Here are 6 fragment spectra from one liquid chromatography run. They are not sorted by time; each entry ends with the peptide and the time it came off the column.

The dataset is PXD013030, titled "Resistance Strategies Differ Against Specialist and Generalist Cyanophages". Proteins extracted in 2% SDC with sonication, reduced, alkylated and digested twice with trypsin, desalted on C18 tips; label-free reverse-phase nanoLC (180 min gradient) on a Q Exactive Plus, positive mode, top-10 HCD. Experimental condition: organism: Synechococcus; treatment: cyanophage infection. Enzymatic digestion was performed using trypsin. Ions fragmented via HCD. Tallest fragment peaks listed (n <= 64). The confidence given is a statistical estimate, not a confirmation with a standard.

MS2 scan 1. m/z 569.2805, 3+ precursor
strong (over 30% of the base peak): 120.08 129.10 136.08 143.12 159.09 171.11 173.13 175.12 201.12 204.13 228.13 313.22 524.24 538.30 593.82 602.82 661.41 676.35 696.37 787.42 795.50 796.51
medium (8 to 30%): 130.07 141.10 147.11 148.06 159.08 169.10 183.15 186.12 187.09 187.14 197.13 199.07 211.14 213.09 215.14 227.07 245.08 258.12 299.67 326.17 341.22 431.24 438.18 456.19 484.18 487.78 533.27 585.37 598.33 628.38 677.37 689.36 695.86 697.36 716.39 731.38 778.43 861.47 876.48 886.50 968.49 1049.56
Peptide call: EDAWETLK(+57.02)TELEGK
Confidence: 0.85
Matched peaks: 129.10 = y1-H2O, 147.11 = y1, 159.09 = W immonium, 186.12 = y2-H2O, 204.13 = y2, 227.07 = b2-H2O, 245.08 = b2, 431.24 = y7++, 484.18 = b4-H2O, 487.78 = y8++, 538.30 = y9++, 593.82 = y10-H2O++, 602.82 = y10++, 676.35 = y6, 695.86 = y11++, 696.37 = y11++ 13C, 731.38 = y12++, 861.47 = y7
Recorded at 187.6 min

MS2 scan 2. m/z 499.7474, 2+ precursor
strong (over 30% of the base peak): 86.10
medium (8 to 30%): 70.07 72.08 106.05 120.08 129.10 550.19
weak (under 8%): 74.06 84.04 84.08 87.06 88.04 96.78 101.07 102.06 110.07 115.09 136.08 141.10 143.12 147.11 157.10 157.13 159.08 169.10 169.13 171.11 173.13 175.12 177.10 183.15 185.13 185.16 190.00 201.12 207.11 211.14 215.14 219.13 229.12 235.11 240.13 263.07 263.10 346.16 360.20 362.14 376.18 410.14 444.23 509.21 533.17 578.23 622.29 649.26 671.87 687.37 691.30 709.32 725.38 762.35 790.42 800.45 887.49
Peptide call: FDM(+15.99)VISAIS
Confidence: 0.99
Matched peaks: 72.08 = V immonium, 86.10 = L/I immonium, 88.04 = y1-H2O, 106.05 = y1, 120.08 = F immonium, 157.13 = internal AI-CO, 159.08 = internal SA, 185.13 = internal AI, 201.12 = y2-H2O, 219.13 = y2, 235.11 = a2, 263.07 = internal DM(+15.99), 263.10 = b2, 360.20 = internal M(+15.99)VI, 362.14 = internal DM(+15.99)V, 410.14 = b3, 509.21 = b4, 622.29 = b5, 691.30 = b6-H2O, 709.32 = b6, 762.35 = b7-H2O
Recorded at 150.3 min

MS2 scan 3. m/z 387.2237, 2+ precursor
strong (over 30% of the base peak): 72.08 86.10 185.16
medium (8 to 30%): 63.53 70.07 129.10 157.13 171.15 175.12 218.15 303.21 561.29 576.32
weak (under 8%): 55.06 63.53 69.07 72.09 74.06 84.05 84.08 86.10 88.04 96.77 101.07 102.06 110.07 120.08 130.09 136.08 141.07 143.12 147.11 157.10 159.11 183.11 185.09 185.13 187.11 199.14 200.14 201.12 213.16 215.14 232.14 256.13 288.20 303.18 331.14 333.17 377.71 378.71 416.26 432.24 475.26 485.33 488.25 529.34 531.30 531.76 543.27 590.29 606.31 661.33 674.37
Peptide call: VLEVDAK
Confidence: 0.99
Matched peaks: 72.08 = V immonium, 84.05 = E-H2O immonium, 84.08 = K-NH3 immonium, 86.10 = L/I immonium, 88.04 = D immonium, 102.06 = E immonium, 129.10 = y1-H2O, 130.09 = y1-NH3, 147.11 = y1, 185.16 = a2, 200.14 = y2-H2O, 201.12 = y2-NH3, 213.16 = b2, 218.15 = y2, 333.17 = y3, 378.71 = precursor-NH3++, 432.24 = y4, 543.27 = y5-H2O, 561.29 = y5, 674.37 = y6
Recorded at 60.8 min

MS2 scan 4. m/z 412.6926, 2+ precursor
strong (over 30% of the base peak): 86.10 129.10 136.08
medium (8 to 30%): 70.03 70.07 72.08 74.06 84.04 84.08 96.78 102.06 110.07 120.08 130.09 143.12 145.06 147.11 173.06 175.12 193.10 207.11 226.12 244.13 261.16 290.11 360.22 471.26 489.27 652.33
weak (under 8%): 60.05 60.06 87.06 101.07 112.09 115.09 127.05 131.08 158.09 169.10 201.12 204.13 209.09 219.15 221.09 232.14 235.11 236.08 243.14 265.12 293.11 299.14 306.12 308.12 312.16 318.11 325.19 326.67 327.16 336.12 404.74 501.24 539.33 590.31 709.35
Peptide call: N(+0.98)GYEVNK
Confidence: 0.99
Matched peaks: 72.08 = V immonium, 84.04 = E-H2O immonium, 84.08 = K-NH3 immonium, 87.06 = N immonium, 102.06 = E immonium, 129.10 = y1-H2O, 130.09 = y1-NH3, 136.08 = Y immonium, 145.06 = a2, 147.11 = y1, 173.06 = b2, 193.10 = internal GY-CO, 221.09 = internal GY, 243.14 = y2-H2O, 244.13 = y2-NH3, 261.16 = y2, 265.12 = internal YE-CO, 293.11 = internal YE, 308.12 = a3, 318.11 = b3-H2O, 326.67 = y5++, 336.12 = b3, 360.22 = y3, 471.26 = y4-H2O, 489.27 = y4, 652.33 = y5, 709.35 = y6
Recorded at 55.4 min

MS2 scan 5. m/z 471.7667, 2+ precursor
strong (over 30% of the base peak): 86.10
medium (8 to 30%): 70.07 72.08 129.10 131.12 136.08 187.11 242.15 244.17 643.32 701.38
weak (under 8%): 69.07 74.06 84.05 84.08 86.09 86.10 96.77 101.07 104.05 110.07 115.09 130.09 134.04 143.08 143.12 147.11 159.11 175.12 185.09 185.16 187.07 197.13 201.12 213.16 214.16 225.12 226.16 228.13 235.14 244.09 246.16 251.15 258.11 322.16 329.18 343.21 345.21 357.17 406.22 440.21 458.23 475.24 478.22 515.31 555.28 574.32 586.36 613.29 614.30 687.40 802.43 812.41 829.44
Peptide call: IQDAGITPK
Confidence: 0.99
Matched peaks: 70.07 = P immonium, 74.06 = T immonium, 84.05 = Q-NH3 immonium, 84.08 = K-NH3 immonium, 86.10 = L/I immonium, 101.07 = Q immonium, 129.10 = y1-H2O, 130.09 = y1-NH3, 147.11 = y1, 187.07 = internal DA, 214.16 = a2, 225.12 = b2-NH3, 226.16 = y2-H2O, 242.15 = b2, 244.09 = internal QD, 244.17 = y2, 329.18 = a3, 345.21 = y3, 357.17 = b3, 406.22 = y8-H2O++, 515.31 = y5, 586.36 = y6, 701.38 = y7, 812.41 = y8-NH3, 829.44 = y8
Recorded at 67.2 min

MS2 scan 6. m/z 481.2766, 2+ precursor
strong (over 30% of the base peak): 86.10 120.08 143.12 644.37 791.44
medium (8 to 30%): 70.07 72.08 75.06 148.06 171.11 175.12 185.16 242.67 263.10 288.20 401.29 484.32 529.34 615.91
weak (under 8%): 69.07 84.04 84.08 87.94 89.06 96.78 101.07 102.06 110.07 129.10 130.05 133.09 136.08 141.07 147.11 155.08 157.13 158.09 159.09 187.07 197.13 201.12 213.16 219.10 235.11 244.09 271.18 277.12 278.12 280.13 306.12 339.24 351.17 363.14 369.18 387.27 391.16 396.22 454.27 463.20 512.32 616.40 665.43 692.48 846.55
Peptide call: GIFDQLIR
Confidence: 0.99
Matched peaks: 84.04 = Q-NH3 immonium, 86.10 = L/I immonium, 101.07 = Q immonium, 120.08 = F immonium, 143.12 = a2, 158.09 = y1-NH3, 171.11 = b2, 175.12 = y1, 235.11 = internal FD-CO, 244.09 = internal DQ, 263.10 = internal FD, 271.18 = y2-NH3, 288.20 = y2, 391.16 = internal FDQ, 396.22 = y6++, 401.29 = y3, 512.32 = y4-NH3, 529.34 = y4, 644.37 = y5, 791.44 = y6
Recorded at 181.7 min